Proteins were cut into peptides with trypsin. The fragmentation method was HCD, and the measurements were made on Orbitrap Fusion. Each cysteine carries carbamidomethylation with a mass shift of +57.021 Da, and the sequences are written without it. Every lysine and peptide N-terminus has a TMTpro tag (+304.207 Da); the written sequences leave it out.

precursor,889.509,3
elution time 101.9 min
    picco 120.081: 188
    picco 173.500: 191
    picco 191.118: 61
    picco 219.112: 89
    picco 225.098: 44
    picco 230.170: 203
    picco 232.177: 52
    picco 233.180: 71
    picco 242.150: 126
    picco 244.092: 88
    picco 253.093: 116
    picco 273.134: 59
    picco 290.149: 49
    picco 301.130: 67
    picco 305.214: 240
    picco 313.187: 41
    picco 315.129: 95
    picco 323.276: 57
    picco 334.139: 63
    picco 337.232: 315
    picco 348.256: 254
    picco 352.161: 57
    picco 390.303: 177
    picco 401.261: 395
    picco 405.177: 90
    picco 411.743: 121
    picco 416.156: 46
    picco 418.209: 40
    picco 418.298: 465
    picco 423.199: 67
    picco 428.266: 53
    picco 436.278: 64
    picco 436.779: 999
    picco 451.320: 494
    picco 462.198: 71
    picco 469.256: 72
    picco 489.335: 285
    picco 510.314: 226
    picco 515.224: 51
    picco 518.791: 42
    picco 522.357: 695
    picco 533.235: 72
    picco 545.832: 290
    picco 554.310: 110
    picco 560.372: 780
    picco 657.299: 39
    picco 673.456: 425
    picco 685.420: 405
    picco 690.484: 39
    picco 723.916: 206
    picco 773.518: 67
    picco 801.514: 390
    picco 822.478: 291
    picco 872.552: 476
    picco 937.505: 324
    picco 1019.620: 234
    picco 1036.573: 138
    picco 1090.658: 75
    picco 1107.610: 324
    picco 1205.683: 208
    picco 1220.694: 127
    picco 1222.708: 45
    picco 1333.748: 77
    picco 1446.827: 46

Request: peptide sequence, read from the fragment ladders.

Precursor neutral mass is 2665.505 Da (m/z 889.509, charge state 3+).

Start at 19.018 (water plus a proton) and follow the y series from the C-terminus:
y1 451.320: +432.302 = K(+304.21)
y2 522.357: +71.037 = A
y3 685.420: +163.063 = Y
y4 822.478: +137.058 = H
y5 937.505: +115.027 = D
y6 1036.573: +99.068 = V
y7 1107.610: +71.037 = A
y8 1220.694: +113.084 = L/I
The last y ion falls 1445.82 short of MH+, which corresponds to residues left unassigned

b series, N-terminal end first, starting from the mass of a proton (1.007):
b1 418.298: +417.291 = L/I with the terminal +304.21
b2 489.335: +71.037 = A
b3 560.372: +71.037 = A
b4 673.456: +113.084 = L/I
b5 801.514: +128.058 = Q
b6 872.552: +71.038 = A
b7 1019.620: +147.068 = F
b8 1090.658: +71.038 = A
b9 1205.683: +115.025 = D
b10 1333.748: +128.065 = Q
b11 1446.827: +113.079 = L/I

IAALQAFADQLIAVDHYAK, calculated mass 2665.509 Da, is the peptide that was matched. Caveat: nothing in these steps tells L from I.

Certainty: firm, 99%
Fragment annotation:
120.081: F immonium
191.118: internal AF-CO
219.112: internal AF
225.098: internal DH-CO
242.150: internal LQ
244.092: internal DQ
253.093: internal DH
273.134: internal HY-CO
290.149: internal AFA
301.130: internal HY
305.214: cleaved tag
313.187: internal ALQ
315.129: internal ADQ
334.139: internal FAD
352.161: internal VDH
390.303: a1
405.177: internal AFAD
411.743: y4++
416.156: internal DHY
418.209: internal QAFA
418.298: b1
423.199: internal AVDH
451.320: y1
462.198: internal FADQ
469.256: y5++
489.335: b2
515.224: internal VDHY
518.791: y6++
522.357: y2
554.310: y7++
560.372: b3
673.456: b4
685.420: y3
773.518: a5
801.514: b5
822.478: y4
872.552: b6
937.505: y5
1019.620: b7
1036.573: y6
1090.658: b8
1107.610: y7
1205.683: b9
1220.694: y8
1333.748: b10
1446.827: b11